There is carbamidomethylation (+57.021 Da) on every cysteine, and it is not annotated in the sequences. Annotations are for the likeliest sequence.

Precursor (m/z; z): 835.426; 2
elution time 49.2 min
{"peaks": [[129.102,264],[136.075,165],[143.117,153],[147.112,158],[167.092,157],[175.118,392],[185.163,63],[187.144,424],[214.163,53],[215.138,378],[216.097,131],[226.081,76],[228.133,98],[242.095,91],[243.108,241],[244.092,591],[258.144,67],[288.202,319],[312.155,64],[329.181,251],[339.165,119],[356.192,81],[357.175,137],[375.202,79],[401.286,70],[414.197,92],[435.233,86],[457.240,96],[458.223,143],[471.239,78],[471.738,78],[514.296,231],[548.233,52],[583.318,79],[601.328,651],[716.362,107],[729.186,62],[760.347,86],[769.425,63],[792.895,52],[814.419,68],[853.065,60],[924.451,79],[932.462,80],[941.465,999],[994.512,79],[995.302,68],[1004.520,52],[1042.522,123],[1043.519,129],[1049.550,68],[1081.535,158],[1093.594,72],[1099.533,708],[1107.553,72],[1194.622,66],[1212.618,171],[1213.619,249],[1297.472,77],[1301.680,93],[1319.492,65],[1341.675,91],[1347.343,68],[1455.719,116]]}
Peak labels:
y_1 +R 175.118
y_2 +L 288.202
y_4 +PE 514.296
y_5 +S 601.328
y_6 +D 716.362
y_8 +PQ 941.465
y_8²⁺ 471.239
y_9 +T 1042.522
y_10 +G 1099.533
y_11 +L 1212.618
b_2 +TL 215.138
b_3 +N 329.181
b_4 +Q[+0.9840] 458.223
y_5-H2O 583.318
y_7-NH3²⁺ 414.197
b_3-NH3 312.155
a_2 187.144
int. NQ[+0.9840]-CO 216.097
int. LN 228.133
int. NQ[+0.9840] 244.092
int. LNQ[+0.9840] 357.175
y_8²⁺ iso1 471.738
y_9 iso1 1043.519
y_11 iso1 1213.619
Ranking: {"TLNQ[+0.9840]LGTPQDSPELR": 0.98}
Calculated monoisotopic mass: 1668.8319 Da
From protein: Syntaxin-7 (STX7, O15400)
Organism: Homo sapiens
Measured neutral mass: 1668.837 Da

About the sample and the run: organism=Homo sapiens. Conditions of this sample: clinical group: histologically normal; time: adult; material: platelets; extract: SDS-PAGE gel protein fractionation; method: gel fractionation, LTQ Orbitrap Elite; fraction: 15. The peptides come from proteins digested with trypsin. Fragmentation by HCD.